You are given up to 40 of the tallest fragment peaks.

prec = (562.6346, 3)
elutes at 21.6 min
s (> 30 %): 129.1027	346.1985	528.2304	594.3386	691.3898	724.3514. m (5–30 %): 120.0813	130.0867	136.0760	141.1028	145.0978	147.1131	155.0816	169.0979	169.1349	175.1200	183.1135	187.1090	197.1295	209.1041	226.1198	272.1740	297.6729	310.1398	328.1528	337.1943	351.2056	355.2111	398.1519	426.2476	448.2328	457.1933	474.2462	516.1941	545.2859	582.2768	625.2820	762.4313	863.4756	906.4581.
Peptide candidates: {"APTEEPVVTAPPAAHAK": "99%"}
Mods: none
Monoisotopic mass: 1684.8784 Da
Protein match: Angiomotin-like protein 2 (AMOTL2, Q9Y2J4)
Protein's organism: Homo sapiens
Observed mass: 1684.882 Da
Residues the ladder does not order: A1-P2, T3-E5, P12-A13, H15-A16
Peak identities: 691.3898 is y7 | 594.3386 is y6 | 129.1027 is y1-H2O | 724.3514 is b7 | 346.1985 is y7 2+ | 528.2304 is b5 | 457.1933 is internal-PTEE | 355.2111 is y3 | 545.2859 is internal-PPAAHA | 147.1131 is y1 | 474.2462 is internal-PPAAH | 141.1028 is a2 | 297.6729 is y6 2+ | 625.2820 is b6 | 169.0979 is b2 | 130.0867 is y1-NH3 | 209.1041 is internal-AH | 906.4581 is b9-H2O | 448.2328 is internal-PAAHA | 762.4313 is y8 | 197.1295 is internal-PV | 169.1349 is internal-PV-CO | 863.4756 is y9 | 426.2476 is y4 | 328.1528 is internal-PTE | 310.1398 is internal-PTE-H2O

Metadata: The sample derives from Homo sapiens. Conditions of this sample: strain: HEK293T; material: cells; genotype: Flag-YAP with HA-TAK1 overexpression; extract: anti-Flag immunoprecipitate (YAP). Proteins were proteolysed with trypsin. Mass spectrometer LTQ Orbitrap Elite, fragmentation HCD.